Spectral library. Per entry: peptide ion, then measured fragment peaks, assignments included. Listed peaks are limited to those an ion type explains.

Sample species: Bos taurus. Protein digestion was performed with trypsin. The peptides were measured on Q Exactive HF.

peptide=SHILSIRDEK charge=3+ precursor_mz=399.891
m_z 84.044 I 10 ann immonium E-H2O;
m_z 84.081 I 29 ann immonium K-NH3;
m_z 86.097 I 100 ann immonium L/I;
m_z 102.055 I 13 ann immonium E;
m_z 110.071 I 7 ann immonium H;
m_z 129.102 I 27 ann y1-H2O;
m_z 130.086 I 10 ann y1-NH3;
m_z 147.113 I 18 ann y1;
m_z 197.103 I 9 ann a2;
m_z 225.098 I 54 ann b2;
m_z 258.144 I 21 ann y2-H2O;
m_z 276.156 I 13 ann y2;
m_z 338.182 I 14 ann b3;
m_z 357.223 I 9 ann int. SIR;
m_z 370.878 I 13 ann y9+++;
m_z 430.743 I 11 ann y7++;
m_z 451.263 I 5 ann b4;
m_z 461.758 I 11 ann b8++;
m_z 487.285 I 8 ann y8++;
m_z 747.398 I 14 ann y6;
m_z 860.475 I 9 ann y7
Match confidence: 0.99

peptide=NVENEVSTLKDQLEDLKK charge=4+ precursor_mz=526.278
m_z 147.113 I 57 ann y1;
m_z 186.124 I 84 ann a2;
m_z 214.118 I 21 ann b2;
m_z 343.159 I 14 ann b3;
m_z 355.124 I 24 ann int. ENE-H2O;
m_z 373.135 I 17 ann int. ENE;
m_z 558.819 I 12 ann y9++;
m_z 586.248 I 30 ann b5;
m_z 615.358 I 20 ann y10++;
m_z 632.360 I 16 ann y5;
m_z 665.882 I 25 ann y11++;
m_z 709.398 I 100 ann y12++;
m_z 758.922 I 17 ann y13++;
m_z 823.446 I 15 ann y14++;
m_z 880.464 I 15 ann y15++;
m_z 988.531 I 32 ann y8
Match confidence: 0.99

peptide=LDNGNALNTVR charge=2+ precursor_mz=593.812
m_z 86.097 I 100 ann immonium L/I;
m_z 87.056 I 20 ann immonium N;
m_z 175.119 I 22 ann y1;
m_z 201.124 I 34 ann a2;
m_z 489.275 I 38 ann y4;
m_z 602.361 I 48 ann y5;
m_z 673.395 I 55 ann y6;
m_z 787.433 I 34 ann y7;
m_z 844.456 I 35 ann y8;
m_z 958.511 I 31 ann y9;
m_z 1073.530 I 17 ann y10
Match confidence: 0.99